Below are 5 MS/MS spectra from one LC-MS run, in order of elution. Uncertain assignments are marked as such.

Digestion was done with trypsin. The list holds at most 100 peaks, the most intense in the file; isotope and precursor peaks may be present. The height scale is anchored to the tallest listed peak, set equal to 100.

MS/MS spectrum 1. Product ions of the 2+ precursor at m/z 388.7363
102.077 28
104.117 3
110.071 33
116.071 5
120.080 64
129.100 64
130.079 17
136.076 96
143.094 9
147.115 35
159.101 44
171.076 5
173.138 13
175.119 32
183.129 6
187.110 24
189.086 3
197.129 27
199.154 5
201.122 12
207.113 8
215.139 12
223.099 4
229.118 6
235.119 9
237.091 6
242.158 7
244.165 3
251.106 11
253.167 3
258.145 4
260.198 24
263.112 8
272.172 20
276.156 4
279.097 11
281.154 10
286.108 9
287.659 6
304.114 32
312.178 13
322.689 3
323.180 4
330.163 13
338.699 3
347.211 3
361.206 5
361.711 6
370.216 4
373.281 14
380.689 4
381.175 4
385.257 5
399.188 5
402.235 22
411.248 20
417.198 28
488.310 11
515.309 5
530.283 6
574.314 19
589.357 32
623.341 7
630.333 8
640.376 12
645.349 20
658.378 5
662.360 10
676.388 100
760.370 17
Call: VSTDLLK as its M+1 isotope
ID confidence: highly likely, 90%
Mods: none
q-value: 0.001
Observed mass: 775.458 Da (M+1 peak)
Fragment assignments:
y1	147.115
y2	260.198
y3	373.281
y4	488.310
y5	589.357
y6	676.388
y6(2+)	338.699
b2	187.110
y6-H2O	658.378
internal STD	304.114
internal STDL	417.198

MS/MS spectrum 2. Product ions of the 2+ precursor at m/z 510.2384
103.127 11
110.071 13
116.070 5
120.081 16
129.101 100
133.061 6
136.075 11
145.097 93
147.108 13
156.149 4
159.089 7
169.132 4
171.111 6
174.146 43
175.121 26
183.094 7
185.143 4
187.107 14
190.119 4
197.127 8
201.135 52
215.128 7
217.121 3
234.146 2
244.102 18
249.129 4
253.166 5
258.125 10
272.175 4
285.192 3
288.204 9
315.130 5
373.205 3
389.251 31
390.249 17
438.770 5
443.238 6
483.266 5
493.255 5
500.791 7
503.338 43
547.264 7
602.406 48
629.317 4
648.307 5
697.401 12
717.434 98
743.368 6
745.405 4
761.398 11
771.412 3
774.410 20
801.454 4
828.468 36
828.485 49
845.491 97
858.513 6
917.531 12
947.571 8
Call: EFNWGNPR
ID confidence: more likely than not, 75%
Observed mass: 1018.462 Da
Fragment assignments:
y1	175.121
y2	272.175
y4	443.238
y5	629.317
y6	743.368
a2	249.129
imm(F)	120.081

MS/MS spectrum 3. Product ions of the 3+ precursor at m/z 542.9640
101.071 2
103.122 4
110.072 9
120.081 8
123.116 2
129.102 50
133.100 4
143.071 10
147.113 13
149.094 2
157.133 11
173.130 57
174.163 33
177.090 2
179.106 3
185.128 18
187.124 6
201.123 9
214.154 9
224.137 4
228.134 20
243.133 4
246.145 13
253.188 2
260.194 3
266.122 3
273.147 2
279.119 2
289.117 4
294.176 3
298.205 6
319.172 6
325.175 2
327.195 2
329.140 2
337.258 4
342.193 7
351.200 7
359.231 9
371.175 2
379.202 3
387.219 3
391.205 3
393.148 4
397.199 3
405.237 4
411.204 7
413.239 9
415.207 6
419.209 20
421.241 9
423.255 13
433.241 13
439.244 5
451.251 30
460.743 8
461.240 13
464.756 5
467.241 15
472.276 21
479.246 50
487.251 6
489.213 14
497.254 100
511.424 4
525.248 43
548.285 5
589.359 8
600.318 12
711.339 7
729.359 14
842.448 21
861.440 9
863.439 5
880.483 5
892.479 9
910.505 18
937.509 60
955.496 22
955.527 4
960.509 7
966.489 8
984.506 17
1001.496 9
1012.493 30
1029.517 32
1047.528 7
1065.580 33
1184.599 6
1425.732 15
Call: SIIGAHSVAELCANLK as its M+1 isotope
ID confidence: about even, 50%
Observed mass: 1625.870 Da (M+1 peak)
Fragment assignments:
y1	147.113
y2	260.194
y5	548.285
y8	861.440
y9	960.509
y10	1047.528
y11	1184.599
y14	1425.732
b2	201.123
y1-H2O	129.102
y3-NH3(2+)	179.106
y10-H2O	1029.517
a2	173.130
imm(H)	110.072

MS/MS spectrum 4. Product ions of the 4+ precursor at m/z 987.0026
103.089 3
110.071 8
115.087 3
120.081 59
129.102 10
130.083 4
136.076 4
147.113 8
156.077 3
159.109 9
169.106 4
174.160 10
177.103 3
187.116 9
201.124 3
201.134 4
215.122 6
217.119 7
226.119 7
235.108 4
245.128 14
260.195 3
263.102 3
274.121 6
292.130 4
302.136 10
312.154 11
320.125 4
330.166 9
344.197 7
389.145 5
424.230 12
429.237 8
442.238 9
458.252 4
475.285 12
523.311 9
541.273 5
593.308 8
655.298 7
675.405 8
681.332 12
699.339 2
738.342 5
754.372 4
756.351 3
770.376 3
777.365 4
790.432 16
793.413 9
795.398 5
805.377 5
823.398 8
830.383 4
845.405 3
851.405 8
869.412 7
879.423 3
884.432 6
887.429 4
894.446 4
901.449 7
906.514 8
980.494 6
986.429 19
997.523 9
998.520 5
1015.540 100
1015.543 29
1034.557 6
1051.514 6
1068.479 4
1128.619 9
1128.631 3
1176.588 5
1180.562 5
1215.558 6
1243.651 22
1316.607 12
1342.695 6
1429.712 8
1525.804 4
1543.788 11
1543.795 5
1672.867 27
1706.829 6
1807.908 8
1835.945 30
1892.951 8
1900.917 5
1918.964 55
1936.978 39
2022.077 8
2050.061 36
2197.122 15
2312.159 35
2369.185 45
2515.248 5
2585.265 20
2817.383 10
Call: LVQTVHDLQGTITHEYTLFN(deam)GFSVDLPQDTVNTLK
ID confidence: highly likely, 90%
Mods: deamidation on N20
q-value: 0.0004
Observed mass: 3943.981 Da
Fragment assignments:
y1	147.113
y2	260.195
y4	475.285
y6	675.405
y7	790.432
y9	1015.543
y10	1128.631
y11	1243.651
y12	1342.695
y28(3+)	1051.514
b7	793.413
b8	906.514
b9	1034.557
b14	1543.795
b15	1672.867
b16	1835.945
b17	1936.978
b18	2050.061
b19	2197.122
b20	2312.159
b21	2369.185
b24(3+)	901.449
b25	2817.383
y1-H2O	129.102
y4-NH3	458.252
y9-H2O	997.523
b14-H2O	1525.804
b17-H2O	1918.964
b21-NH3(2+)	1176.588
b23-H2O	2585.265
a18	2022.077
internal TV	201.124
internal PQ	226.119
internal FS	235.108
internal FN(deam)	263.102
internal GFS-H2O	274.121
internal GFS	292.130
internal SVD	302.136
internal FN(deam)G	320.125
imm(H)	110.071
imm(F)	120.081
imm(Y)	136.076
y9-H2O M+1	998.520

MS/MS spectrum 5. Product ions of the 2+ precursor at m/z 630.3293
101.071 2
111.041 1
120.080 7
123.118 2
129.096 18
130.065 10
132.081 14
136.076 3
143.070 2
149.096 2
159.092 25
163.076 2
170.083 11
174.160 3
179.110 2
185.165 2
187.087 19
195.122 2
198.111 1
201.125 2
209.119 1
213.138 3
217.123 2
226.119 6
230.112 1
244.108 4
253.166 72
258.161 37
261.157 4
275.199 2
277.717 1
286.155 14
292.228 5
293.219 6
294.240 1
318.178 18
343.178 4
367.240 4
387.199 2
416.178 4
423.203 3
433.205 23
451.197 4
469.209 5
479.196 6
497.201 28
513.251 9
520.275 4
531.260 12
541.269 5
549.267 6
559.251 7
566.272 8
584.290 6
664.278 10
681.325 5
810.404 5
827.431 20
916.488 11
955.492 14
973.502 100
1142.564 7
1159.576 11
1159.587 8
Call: not identified
Observed mass: 1258.644 Da